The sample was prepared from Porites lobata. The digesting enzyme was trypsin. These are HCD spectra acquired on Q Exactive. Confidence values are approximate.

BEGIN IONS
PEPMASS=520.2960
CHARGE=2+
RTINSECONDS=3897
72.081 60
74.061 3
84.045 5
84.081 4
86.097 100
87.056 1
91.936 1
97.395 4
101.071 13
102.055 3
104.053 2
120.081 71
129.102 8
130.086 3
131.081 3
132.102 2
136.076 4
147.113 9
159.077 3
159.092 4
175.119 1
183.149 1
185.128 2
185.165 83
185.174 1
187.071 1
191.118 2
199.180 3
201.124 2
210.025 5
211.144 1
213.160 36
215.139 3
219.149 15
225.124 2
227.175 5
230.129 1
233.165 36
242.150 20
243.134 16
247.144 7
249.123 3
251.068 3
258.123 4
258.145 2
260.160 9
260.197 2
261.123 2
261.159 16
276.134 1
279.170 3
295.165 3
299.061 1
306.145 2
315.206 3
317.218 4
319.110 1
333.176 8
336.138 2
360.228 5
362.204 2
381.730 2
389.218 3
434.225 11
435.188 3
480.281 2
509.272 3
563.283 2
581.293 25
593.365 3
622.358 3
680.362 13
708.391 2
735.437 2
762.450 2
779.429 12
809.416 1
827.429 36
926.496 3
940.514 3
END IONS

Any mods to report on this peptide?
None to report.

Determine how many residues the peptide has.
Residue count: 9.

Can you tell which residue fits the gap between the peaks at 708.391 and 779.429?
The gap comes to 71.038. The residue that fits is alanine (A), residue mass 71.037.

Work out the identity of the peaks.
147.113 (y1) | 260.197 (y2) | 317.218 (y3) | 480.281 (y4) | 593.365 (y5) | 708.391 (y6) | 779.429 (y7) | 926.496 (y8) | 261.159 (b2) | 129.102 (y1-H2O) | 130.086 (y1-NH3) | 233.165 (a2) | 84.081 (Imm-K-NH3) | 86.097 (Imm-L/I) | 120.081 (Imm-F) | 136.076 (Imm-Y)

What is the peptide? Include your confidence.
LFADIYGIK
Match confidence: very high

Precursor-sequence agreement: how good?
The calculated m/z equals 520.2948; accordingly, the error equals +2.4 ppm.